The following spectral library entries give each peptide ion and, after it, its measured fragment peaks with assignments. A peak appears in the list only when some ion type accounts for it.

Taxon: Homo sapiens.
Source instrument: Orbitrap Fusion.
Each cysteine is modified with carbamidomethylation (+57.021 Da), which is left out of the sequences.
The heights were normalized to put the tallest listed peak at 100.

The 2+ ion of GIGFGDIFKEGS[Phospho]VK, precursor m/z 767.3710
'120.080': 19 "imm F";
'129.102': 19 "y1-H2O";
'130.086': 9 "y1-NH3";
'143.117': 62 "a2";
'147.112': 18 "y1";
'171.112': 19 "b2";
'177.102': 23 "internal GF-CO";
'205.097': 7 "internal GF";
'228.134': 30 "b3";
'246.181': 9 "y2";
'262.118': 5 "internal GFG";
'276.171': 5 "internal FK";
'320.124': 6 "internal FGD";
'347.207': 19 "a4";
'372.224': 19 "y4-H3PO4";
'375.202': 4 "b4";
'377.145': 14 "internal GFGD";
'405.216': 4 "internal FKE";
'462.234': 5 "internal FKEG";
'501.264': 19 "y5-H3PO4";
'502.773': 4 "y9-H3PO4++";
'519.259': 4 "a6";
'529.242': 7 "b6-H2O";
'531.284': 21 "y10-H3PO4++";
'547.251': 6 "b6";
'604.818': 24 "y11-H3PO4++";
'629.361': 20 "y6-H3PO4";
'632.340': 5 "a7";
'633.330': 84 "y12-H3PO4++";
'642.326': 6 "b7-H2O";
'660.332': 5 "b7";
'682.316': 6 "y12++";
'689.871': 7 "y13-H3PO4++";
'690.360': 8 "y13-H3PO4++ M+1";
'718.382': 100 "prec-H3PO4++";
'776.429': 40 "y7-H3PO4";
'874.406': 11 "y7";
'889.511': 24 "y8-H3PO4";
'987.491': 6 "y8";
'1004.538': 16 "y9-H3PO4";
'1061.559': 69 "y10-H3PO4";
'1064.535': 5 "b10";
'1159.534': 10 "y10";
'1190.582': 7 "b12-H3PO4";
'1208.624': 9 "y11-H3PO4";
'1265.647': 40 "y12-H3PO4";
'1289.643': 7 "b13-H3PO4";
'1363.626': 4 "y12"
Match confidence: 99%

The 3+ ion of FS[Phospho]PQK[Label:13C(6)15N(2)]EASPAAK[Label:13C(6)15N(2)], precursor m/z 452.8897
'120.081': 100 "imm F";
'137.116': 28 "y1-H2O";
'155.127': 12 "y1";
'197.630': 5 "y4++";
'217.097': 8 "b2-H3PO4";
'226.164': 12 "y2";
'240.135': 6 "internal PAA";
'315.073': 5 "b2";
'327.171': 3 "internal ASPA";
'394.255': 22 "y4";
'481.289': 8 "y5";
'521.799': 5 "y10++";
'552.326': 9 "y6";
'663.355': 5 "y7-H2O";
'681.370': 10 "y7";
'682.364': 4 "y7 M+1";
'817.474': 11 "y8"
Match confidence: 99%

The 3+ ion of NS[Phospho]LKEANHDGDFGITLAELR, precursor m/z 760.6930
'120.080': 9 "imm F";
'175.117': 8 "y1";
'184.069': 11 "b2-H3PO4";
'187.142': 11 "internal IT-CO";
'215.136': 8 "internal IT";
'271.171': 8 "y2-NH3";
'282.042': 7 "b2";
'288.199': 48 "y2";
'297.152': 24 "b3-H3PO4";
'417.241': 14 "y3";
'438.716': 16 "b8-H3PO4++";
'488.277': 43 "y4";
'496.227': 30 "b9-H3PO4++";
'524.737': 13 "b10-H3PO4++";
'573.735': 21 "b10++";
'582.249': 63 "b11-H3PO4++";
'601.358': 31 "y5";
'655.776': 21 "b12-H3PO4++";
'684.294': 30 "b13-H3PO4++";
'702.403': 100 "y6";
'722.348': 40 "y13++";
'728.022': 73 "prec-H3PO4+++";
'740.835': 17 "b14-H3PO4++";
'814.907': 10 "y15++";
'815.485': 23 "y7";
'870.413': 9 "y16-H2O++";
'872.502': 70 "y8";
'879.409': 13 "y16++";
'943.453': 23 "y17++";
'943.960': 32 "y17++ M+1";
'1019.569': 57 "y9";
'1134.611': 15 "y10";
'1191.611': 55 "y11";
'1306.632': 29 "y12"
Match confidence: 99%